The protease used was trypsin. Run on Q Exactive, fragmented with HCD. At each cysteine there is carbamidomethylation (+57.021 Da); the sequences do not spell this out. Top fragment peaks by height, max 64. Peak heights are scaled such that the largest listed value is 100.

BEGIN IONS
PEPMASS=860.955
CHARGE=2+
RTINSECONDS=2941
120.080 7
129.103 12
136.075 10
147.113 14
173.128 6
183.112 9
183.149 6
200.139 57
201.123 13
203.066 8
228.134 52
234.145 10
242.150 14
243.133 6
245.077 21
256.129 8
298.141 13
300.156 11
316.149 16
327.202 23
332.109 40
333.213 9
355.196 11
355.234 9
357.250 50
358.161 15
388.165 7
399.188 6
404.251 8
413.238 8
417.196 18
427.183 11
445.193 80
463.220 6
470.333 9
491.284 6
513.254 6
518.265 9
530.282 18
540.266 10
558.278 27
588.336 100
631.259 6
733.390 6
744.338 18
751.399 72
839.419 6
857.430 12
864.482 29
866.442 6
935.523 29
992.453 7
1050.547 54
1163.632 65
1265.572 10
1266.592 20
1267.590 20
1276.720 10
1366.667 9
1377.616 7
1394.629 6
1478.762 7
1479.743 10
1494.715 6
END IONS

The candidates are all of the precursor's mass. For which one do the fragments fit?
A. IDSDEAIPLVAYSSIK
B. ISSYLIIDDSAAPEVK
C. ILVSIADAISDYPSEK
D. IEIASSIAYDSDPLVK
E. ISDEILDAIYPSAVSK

Option E. b and y ions matched in the spectrum: 4 for A, 2 for B, 2 for C, 4 for D and 17 for E.

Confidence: confident
Annotation:
| m/z | ion |
|---|---|
| 147.113 | y1 |
| 234.145 | y2 |
| 333.213 | y3 |
| 404.251 | y4 |
| 491.284 | y5 |
| 588.336 | y6 |
| 751.399 | y7 |
| 864.482 | y8 |
| 935.523 | y9 |
| 1050.547 | y10 |
| 1163.632 | y11 |
| 1276.720 | y12 |
| 201.123 | b2 |
| 316.149 | b3 |
| 445.193 | b4 |
| 558.278 | b5 |
| 857.430 | b8 |
| 129.103 | y1-H2O |
| 733.390 | y7-H2O |
| 183.112 | b2-H2O |
| 298.141 | b3-H2O |
| 427.183 | b4-H2O |
| 540.266 | b5-H2O |
| 839.419 | b8-H2O |
| 173.128 | a2 |
| 417.196 | a4 |
| 530.282 | a5 |
| 203.066 | internal SD |
| 243.133 | internal EI |
| 245.077 | internal DE |
| 256.129 | internal PSA |
| 300.156 | internal LDA |
| 332.109 | internal SDE |
| 355.196 | internal PSAV |
| 358.161 | internal DEI |
| 413.238 | internal ILDA |
| 463.220 | internal DAIY |
| 136.075 | imm Y |